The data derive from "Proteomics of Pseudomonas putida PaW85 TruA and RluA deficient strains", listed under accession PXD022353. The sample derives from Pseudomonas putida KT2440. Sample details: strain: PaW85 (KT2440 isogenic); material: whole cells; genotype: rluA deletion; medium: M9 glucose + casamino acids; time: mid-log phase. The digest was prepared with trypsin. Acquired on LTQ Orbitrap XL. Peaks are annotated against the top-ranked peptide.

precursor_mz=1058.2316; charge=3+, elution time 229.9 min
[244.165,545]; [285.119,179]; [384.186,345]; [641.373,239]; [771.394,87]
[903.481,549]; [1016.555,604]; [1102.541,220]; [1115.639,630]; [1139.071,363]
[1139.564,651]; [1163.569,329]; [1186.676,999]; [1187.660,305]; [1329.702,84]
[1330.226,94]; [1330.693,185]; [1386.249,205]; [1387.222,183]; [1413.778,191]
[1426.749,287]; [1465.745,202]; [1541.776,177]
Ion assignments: y2 at 244.165, b3-18 at 285.119, b4-18 at 384.186, y12-18^2+ at 641.373, b14^2+ at 771.394, y8 at 903.481, y9 at 1016.555, y10 at 1115.639, y11 at 1186.676, y25^2+ at 1329.702, y26^2+ at 1386.249, y14 at 1413.778, b13 at 1426.749, b14 at 1541.776
Peptide matches:
1) NSTVIDVEGRELIDFAGGIAVLNTGHLHPK, 90%
Modified residues: none | Elemental formula: C140H226N40O44 | Monoisotopic mass: 3171.6677 Da | Error: +1.7 ppm | Intensity explained: 67% | Bond coverage: 10 of 29 | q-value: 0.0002 | From protein: 5-aminovalerate aminotransferase DavT (davT, Q88RB9) | Position in protein: 33-62 | Order not shown by the fragments: N1-V4, D6-I13, F15-A16, G17-I19, N23-H28, P29-K30